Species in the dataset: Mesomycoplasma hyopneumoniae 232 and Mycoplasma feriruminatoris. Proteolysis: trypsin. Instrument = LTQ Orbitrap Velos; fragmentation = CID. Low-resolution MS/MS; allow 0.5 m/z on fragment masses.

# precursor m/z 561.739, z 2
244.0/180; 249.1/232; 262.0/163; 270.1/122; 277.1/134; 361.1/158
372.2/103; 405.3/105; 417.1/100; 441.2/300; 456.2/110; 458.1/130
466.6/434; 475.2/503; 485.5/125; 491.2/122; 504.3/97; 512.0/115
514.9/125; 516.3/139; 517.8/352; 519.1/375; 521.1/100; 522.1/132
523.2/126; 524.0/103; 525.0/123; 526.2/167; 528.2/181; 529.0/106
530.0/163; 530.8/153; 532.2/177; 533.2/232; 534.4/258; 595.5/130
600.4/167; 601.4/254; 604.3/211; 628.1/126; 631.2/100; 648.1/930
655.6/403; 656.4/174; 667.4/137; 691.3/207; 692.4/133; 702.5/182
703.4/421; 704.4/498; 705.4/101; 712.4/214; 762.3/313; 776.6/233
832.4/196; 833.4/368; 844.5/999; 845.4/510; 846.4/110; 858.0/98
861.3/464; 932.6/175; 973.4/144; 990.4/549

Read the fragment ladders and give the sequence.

Neutral precursor mass: 1121.463 Da, from m/z 561.739 at charge 2+.

Beginning at water plus a proton (19.018), read the y ions from the C-terminus:
y2 262.0: +243.0 = a gap consistent with D + K/Q, or E + N, or G + W, or R + S
y3 361.1: +99.1 = V
y4 475.2: +114.1 = N
y5 604.3: +129.1 = E
Difference between MH+ and the last y ion: 518.2 = a gap (residues unknown)

Start at 1.007 (a proton) and follow the b series from the N-terminus:
b2 244.0: +243.0 = a gap consistent with D + K/Q, or E + N, or G + W, or R + S
b3 372.2: +128.2 = K/Q
b4 519.1: +146.9 = F
b5 648.1: +129.0 = E
b6 762.3: +114.2 = N
b7 861.3: +99.0 = V
b8 990.4: +129.1 = E
The whole peptide (MH+ - H2O) lies 114.1 above the last b ion, matching N

The steps fix [gap 243.0](K/Q)FENVEN, where a mass stands for residues that they leave open.

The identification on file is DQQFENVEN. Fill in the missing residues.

The gap of 243.0 is DQ, calculated 243.086.
Calculated mass 1121.463 Da; observed 1121.463 Da.

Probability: 0.99
Identified fragments:
244.0 → b2
262.0 → y2
361.1 → y3
372.2 → b3
475.2 → y4
519.1 → b4
604.3 → y5
631.2 → b5-NH3
648.1 → b5
762.3 → b6
861.3 → b7
973.4 → b8-NH3
990.4 → b8